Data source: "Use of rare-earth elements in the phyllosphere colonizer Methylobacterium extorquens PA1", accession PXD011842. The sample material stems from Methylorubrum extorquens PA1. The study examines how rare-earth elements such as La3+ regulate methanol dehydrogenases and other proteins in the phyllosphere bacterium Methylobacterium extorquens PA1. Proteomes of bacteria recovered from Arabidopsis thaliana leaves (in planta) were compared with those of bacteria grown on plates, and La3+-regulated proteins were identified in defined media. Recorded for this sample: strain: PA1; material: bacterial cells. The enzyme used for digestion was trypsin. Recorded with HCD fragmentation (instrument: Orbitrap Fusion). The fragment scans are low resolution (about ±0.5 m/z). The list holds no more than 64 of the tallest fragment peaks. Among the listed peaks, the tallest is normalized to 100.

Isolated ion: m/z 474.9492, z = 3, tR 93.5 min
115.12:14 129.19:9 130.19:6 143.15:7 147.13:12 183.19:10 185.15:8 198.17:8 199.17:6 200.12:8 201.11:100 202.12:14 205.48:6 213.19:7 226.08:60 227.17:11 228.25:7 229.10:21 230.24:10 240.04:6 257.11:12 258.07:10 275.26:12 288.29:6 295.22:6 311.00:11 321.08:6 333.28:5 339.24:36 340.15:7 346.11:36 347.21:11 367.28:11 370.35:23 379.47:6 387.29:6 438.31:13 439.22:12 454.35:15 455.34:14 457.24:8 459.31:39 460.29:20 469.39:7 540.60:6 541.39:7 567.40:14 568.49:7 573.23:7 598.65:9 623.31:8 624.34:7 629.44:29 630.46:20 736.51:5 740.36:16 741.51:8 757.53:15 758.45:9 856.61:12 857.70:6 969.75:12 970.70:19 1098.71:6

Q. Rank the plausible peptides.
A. DLPQIVQGIIAQK 99%

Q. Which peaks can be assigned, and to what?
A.
- 201.11: a2
- 459.31: y4
- 346.11: y3
- 629.44: y6
- 229.10: b2
- 454.35: b4
- 757.53: y7
- 567.40: b5
- 115.12: b2(2+)
- 856.61: y8
- 969.75: y9
- 147.13: y1
- 275.26: y2
- 758.45: y7 iso1
- 129.19: y1-H2O
- 379.47: y7(2+)
- 857.70: y8 iso1

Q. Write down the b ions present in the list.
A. b2, b4 and b5.

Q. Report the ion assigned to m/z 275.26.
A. What appears at m/z 275.26 is y2, namely the last 2 residues (QK), charge 1+.